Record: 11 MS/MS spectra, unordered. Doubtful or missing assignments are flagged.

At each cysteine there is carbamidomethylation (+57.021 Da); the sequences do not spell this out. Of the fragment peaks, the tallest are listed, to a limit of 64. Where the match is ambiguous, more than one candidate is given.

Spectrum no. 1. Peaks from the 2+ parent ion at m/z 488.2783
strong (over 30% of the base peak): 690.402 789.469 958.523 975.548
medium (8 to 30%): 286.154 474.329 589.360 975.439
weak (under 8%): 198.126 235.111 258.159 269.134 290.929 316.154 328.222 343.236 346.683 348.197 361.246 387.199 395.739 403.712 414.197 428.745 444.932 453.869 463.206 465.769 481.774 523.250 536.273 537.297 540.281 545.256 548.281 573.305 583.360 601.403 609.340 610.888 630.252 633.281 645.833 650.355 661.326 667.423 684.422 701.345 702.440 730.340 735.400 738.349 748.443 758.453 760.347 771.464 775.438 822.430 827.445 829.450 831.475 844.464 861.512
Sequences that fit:
1) WVTDLK[hydroxyisobutyryl]K	fairly confident, 85%
2) other	doubtful, 15%
Mass error: -1.7 ppm
Bond coverage: 6 of 6
Species: Mus musculus
Fragment ions:
ion	m/z
a2	258.159
b2	286.154
int(LK[hydroxyisobutyryl])	328.222
y2-H2O	343.236
y2	361.246
b3	387.199
y3	474.329
y4	589.360
y5	690.402
y6-H2O	771.464
y6	789.469
b6	829.450
prec	975.548

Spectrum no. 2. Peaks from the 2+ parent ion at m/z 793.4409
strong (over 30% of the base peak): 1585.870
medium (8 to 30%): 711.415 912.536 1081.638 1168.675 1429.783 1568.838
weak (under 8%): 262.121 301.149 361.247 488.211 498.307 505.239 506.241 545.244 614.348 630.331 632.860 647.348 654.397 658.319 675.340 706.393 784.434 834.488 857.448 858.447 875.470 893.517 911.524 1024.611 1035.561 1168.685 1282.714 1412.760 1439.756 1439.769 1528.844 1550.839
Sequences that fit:
1) GVFNSGLK[Lactyl]GGVHLTK	leaning, 75%
2) other	doubtful, 25%
Fragment ions:
ion	m/z
int(FN)	262.121
y3	361.247
b5-NH3	488.211
y4	498.307
b5	505.239
b6-NH3	545.244
y12-H2O 2+	632.860
a7	647.348
y6	654.397
b7-NH3	658.319
b7	675.340
y13-H2O 2+	706.393
y7	711.415
prec-H2O 2+	784.434
b8-H2O	857.448
b8-NH3	858.447
b8	875.470
y8-H2O	893.517
y8	911.524
y9	1024.611
y10	1081.638
y11	1168.675
y12	1282.714
y13-NH3	1412.760
y13	1429.783
b14	1439.769
y14	1528.844
prec	1585.870

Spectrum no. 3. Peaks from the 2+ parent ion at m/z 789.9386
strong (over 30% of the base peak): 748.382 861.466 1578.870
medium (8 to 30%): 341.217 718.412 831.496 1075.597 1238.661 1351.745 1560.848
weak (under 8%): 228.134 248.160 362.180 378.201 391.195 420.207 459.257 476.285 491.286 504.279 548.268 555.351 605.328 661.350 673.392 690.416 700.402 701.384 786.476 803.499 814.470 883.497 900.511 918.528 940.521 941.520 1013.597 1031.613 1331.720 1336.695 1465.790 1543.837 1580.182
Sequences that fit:
1) LNLYK[hydroxyisobutyryl]LSLQGDTK	fairly confident, 90%
Mass error: -2.4 ppm
Bond coverage: 10 of 12
Species: Mus musculus
Fragment ions:
ion	m/z
b2	228.134
y2	248.160
b3	341.217
int(YK[hydroxyisobutyryl])	378.201
int(NLY)	391.195
y4	420.207
a4	476.285
int(LYK[hydroxyisobutyryl])	491.286
b4	504.279
y5	548.268
int(NLYK[hydroxyisobutyryl])	605.328
y6	661.350
a5	690.416
b5-H2O	700.402
b5-NH3	701.384
b5	718.412
y7	748.382
a6	803.499
b6-NH3	814.470
b6	831.496
y8	861.466
b7-H2O	900.511
b7	918.528
b8-H2O	1013.597
b8	1031.613
y9	1075.597
y10	1238.661
b11	1331.720
y11	1351.745
y12	1465.790
prec	1578.870

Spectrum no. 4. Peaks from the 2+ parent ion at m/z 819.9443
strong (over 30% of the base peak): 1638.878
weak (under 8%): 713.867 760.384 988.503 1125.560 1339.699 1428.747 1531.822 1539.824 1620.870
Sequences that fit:
1) VISK[hydroxyisobutyryl]HDLGHFMLR	tentative, 40%
2) other	tentative, 60%
Fragment ions:
ion	m/z
y11 2+	713.867
y6	760.384
y8	988.503
y9	1125.560
y10	1339.699
y12	1539.824
prec	1638.878

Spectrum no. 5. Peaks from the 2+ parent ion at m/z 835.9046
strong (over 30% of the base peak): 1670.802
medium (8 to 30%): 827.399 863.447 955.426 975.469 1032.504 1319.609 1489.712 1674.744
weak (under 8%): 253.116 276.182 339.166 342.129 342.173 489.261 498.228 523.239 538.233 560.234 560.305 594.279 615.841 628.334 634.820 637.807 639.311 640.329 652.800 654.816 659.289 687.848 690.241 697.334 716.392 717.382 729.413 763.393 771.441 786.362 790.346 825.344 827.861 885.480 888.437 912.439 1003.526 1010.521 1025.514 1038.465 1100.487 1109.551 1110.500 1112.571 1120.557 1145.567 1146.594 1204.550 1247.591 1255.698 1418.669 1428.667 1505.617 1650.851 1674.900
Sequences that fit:
1) VAEEMTFFPKEEK[hydroxyisobutyryl]	doubtful, 25%
2) VAEEMTFFPK[hydroxyisobutyryl]EEK	doubtful, 15%
3) other	tentative, 60%
The doubt is over which residue is modified.
Fragment ions for the leading candidate:
ion	m/z
b5	560.234
y5	716.392
y12 2+	786.362
b7-H2O	790.346
prec-NH3 2+	827.399
y6	863.447
b8	955.426
y7	1010.521
prec	1670.802

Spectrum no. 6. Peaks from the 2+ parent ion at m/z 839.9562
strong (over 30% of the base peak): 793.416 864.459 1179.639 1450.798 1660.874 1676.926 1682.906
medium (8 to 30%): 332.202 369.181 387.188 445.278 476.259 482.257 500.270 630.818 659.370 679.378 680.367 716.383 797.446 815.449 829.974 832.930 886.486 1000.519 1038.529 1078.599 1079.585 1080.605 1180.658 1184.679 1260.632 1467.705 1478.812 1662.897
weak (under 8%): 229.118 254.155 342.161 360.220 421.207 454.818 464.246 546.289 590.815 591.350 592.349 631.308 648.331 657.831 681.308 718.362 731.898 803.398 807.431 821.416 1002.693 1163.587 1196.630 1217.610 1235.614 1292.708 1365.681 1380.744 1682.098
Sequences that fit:
1) VEASITK[hydroxyisobutyryl]ANSFLGQK	fairly confident, 90%
Mass error: +2.4 ppm
Bond coverage: 9 of 14
Fragment ions:
ion	m/z
b2	229.118
b4-H2O	369.181
b4	387.188
y4	445.278
b5-H2O	482.257
b5	500.270
y5	592.349
y6	679.378
y7	793.416
b7-H2O	797.446
b7	815.449
y8	864.459
b8	886.486
b9	1000.519
y9	1078.599
y10	1179.639
b11-NH3	1217.610
y11	1292.708
y13	1450.798

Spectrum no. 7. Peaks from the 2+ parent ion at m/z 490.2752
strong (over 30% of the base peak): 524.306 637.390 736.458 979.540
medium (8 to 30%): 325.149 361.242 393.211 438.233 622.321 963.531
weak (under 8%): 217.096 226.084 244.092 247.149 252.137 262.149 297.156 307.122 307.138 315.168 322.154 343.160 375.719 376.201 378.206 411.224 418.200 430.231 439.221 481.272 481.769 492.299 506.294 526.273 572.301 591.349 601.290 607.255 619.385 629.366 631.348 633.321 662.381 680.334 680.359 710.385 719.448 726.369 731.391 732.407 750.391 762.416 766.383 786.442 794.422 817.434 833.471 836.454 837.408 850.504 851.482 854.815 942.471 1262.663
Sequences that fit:
1) ENVLYK[hydroxyisobutyryl]K	fairly confident, 85%
2) ENVLYKK[hydroxyisobutyryl]	doubtful, 5%
The doubt is over which residue is modified.
Mass error: -2.8 ppm
Bond coverage: 5 of 6
Species: Mus musculus
Fragment ions for the leading candidate:
ion	m/z
b2-H2O	226.084
b2	244.092
a3	315.168
b3-H2O	325.149
b3	343.160
y2	361.242
b4-H2O	438.233
b4-NH3	439.221
prec-H2O 2+	481.272
y3-H2O	506.294
y3	524.306
y4	637.390
y5	736.458
y6-NH3	833.471
y6	850.504
prec	979.540

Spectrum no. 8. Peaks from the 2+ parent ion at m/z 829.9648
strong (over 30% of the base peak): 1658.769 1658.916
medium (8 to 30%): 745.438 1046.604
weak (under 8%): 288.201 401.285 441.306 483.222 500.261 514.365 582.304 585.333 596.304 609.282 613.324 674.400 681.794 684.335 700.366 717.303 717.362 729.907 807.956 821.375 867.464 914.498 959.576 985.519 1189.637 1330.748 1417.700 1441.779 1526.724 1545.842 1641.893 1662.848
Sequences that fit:
1) ISQGNISK[hydroxyisobutyryl]ACLILR	fairly confident, 90%
Mass error: -2.1 ppm
Bond coverage: 10 of 13
Species: Mus musculus
Fragment ions:
ion	m/z
y2	288.201
y3	401.285
b5-NH3	483.222
y4	514.365
a6	585.333
b6-NH3	596.304
b6	613.324
y5	674.400
b7	700.366
y12 2+	729.907
y6	745.438
b8	914.498
y7	959.576
b9	985.519
y8	1046.604
y11	1330.748
y12-NH3	1441.779
y13	1545.842
prec	1658.916

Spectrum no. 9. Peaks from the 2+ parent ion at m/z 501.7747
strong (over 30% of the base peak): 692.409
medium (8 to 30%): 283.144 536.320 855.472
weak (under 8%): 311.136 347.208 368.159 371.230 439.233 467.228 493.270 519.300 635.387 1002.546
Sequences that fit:
1) FYGVK[hydroxyisobutyryl]FR	fairly confident, 90%
Mass error: +1.4 ppm
Bond coverage: 4 of 6
Species: Mus musculus
Fragment ions:
ion	m/z
a2	283.144
b2	311.136
b3	368.159
int(GVK[hydroxyisobutyryl])	371.230
a4	439.233
b4	467.228
y3	536.320
y4	635.387
y5	692.409
y6	855.472
prec	1002.546

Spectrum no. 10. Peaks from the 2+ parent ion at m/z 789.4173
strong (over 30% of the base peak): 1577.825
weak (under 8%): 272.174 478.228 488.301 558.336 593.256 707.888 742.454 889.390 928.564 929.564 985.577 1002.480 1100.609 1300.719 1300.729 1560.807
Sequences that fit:
1) YNK[Lactyl]DGSVAIASKPR	leaning, 75%
2) other	doubtful, 25%
Fragment ions:
ion	m/z
y2	272.174
b3	478.228
y5	558.336
b4	593.256
y13 2+	707.888
y7	742.454
b8-H2O	889.390
y9	928.564
y10	985.577
b9-H2O	1002.480
y11	1100.609
y12	1300.719
prec	1577.825

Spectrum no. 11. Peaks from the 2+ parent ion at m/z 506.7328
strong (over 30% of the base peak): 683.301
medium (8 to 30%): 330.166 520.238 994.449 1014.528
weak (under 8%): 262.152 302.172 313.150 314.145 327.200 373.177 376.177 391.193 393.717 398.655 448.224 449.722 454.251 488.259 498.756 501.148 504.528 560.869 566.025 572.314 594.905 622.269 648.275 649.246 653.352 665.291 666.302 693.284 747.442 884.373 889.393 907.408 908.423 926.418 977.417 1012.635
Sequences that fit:
1) DK[hydroxyisobutyryl]YEESR	fairly confident, 90%
Mass error: +0.1 ppm
Bond coverage: 4 of 6
Species: Mus musculus
Fragment ions:
ion	m/z
y2	262.152
a2	302.172
b2	330.166
y3-H2O	373.177
y3	391.193
y4	520.238
b4	622.269
y5-H2O	665.291
y5	683.301

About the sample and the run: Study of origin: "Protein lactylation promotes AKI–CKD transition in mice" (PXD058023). The sample was taken from Mus musculus. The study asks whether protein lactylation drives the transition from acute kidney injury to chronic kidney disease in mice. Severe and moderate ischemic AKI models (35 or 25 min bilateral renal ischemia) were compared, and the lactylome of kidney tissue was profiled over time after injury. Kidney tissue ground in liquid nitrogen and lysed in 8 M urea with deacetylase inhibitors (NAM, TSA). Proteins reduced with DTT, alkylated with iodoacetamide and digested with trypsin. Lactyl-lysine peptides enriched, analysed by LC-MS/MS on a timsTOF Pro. Proteolytic enzyme: trypsin. Instrument used: timsTOF Pro. Processing: isotope clusters collapsed and converted to charge 1; other peaks left as measured.